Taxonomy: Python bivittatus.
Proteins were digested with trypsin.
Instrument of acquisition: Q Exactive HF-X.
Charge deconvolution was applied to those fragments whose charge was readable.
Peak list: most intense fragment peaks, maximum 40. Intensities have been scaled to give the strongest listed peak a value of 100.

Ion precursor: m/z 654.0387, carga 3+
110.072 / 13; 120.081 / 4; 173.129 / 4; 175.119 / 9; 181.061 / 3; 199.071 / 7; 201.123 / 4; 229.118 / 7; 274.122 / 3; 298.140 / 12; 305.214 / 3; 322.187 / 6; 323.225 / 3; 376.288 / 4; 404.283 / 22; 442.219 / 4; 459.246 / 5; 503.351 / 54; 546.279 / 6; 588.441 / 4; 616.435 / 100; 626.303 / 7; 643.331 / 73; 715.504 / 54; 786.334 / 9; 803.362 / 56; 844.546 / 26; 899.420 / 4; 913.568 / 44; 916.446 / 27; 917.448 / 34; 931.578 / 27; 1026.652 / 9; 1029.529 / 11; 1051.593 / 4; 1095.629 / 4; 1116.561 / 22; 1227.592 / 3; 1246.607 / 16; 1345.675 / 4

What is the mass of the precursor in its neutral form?
1959.094 Da, from (m/z − 1.00728) × 3.

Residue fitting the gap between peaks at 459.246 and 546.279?
With a residue mass of 87.032, serine (S) matches the gap of 87.033.

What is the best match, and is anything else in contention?
(tmtpro)-VVIVESILC(cam)PSHFR
Chance of being right: 99%

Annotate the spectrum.
  110.072 Imm-H
  120.081 Imm-F
  173.129 internal SI-CO
  175.119 y1
  201.123 internal SI
  229.118 internal VE
  274.122 internal LC(cam)
  305.214 tag ion
  322.187 y2
  376.288 a1
  404.283 b1
  442.219 y3-NH3
  459.246 y3
  503.351 b2
  546.279 y4
  588.441 a3
  616.435 b3
  626.303 y5-NH3
  643.331 y5
  715.504 b4
  786.334 y6-NH3
  803.362 y6
  844.546 b5
  899.420 y7-NH3
  913.568 b6-H2O
  916.446 y7
  931.578 b6
  1026.652 b7-H2O
  1029.529 y8
  1116.561 y9
  1227.592 y10-H2O

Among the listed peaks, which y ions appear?
y1, y2, y3, y4, y5, y6, y7, y8 and y9.

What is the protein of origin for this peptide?
Actin-related protein 10 (ACTR10, A0A9F2N8Q0), residues 89 to 102.

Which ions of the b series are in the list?
b1, b2, b3, b4, b5 and b6.